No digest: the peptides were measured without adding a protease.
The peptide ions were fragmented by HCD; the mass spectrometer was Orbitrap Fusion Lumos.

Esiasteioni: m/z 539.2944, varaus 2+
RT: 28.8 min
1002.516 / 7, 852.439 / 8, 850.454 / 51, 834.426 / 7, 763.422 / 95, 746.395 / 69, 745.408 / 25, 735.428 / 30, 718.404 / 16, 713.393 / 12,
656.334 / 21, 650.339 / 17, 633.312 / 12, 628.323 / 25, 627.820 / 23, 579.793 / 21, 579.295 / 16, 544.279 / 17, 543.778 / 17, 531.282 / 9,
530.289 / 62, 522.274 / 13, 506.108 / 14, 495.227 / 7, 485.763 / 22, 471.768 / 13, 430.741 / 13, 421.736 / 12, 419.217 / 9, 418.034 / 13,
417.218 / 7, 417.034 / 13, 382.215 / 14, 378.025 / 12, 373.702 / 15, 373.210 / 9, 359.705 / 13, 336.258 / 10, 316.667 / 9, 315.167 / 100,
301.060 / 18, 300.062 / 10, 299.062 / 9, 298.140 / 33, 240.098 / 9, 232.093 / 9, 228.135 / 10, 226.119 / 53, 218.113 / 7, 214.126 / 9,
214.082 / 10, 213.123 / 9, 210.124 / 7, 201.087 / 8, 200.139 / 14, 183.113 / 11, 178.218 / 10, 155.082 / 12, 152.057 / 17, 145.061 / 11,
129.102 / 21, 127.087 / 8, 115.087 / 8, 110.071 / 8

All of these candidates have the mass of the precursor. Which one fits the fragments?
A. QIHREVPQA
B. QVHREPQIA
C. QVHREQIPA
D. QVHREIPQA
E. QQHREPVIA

D fits best. b and y ion matches: 5 for A, 4 for B, 4 for C, 9 for D and 0 for E.

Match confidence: confident, 99%
Assignments:
y(2)	218.113
y(3)	315.167
y(6)	713.393
y(7)	850.454
b(2)	228.135
b(5)	650.339
b(6)	763.422
b(6)^2	382.215
b(7)^2	430.741
y(2)-NH3	201.087
y(3)-NH3	298.140
y(7)-NH3^2	417.218
b(2)-H2O	210.124
b(5)-NH3	633.312
b(5)-H2O^2	316.667
b(6)-H2O	745.408
b(6)-NH3	746.395
b(6)-H2O^2	373.210
b(6)-NH3^2	373.702
b(7)-H2O^2	421.736
b(8)-H2O^2	485.763
a(2)	200.139
a(6)	735.428
precursor-H2O^2	530.289
PQ internal	226.119
imm H	110.071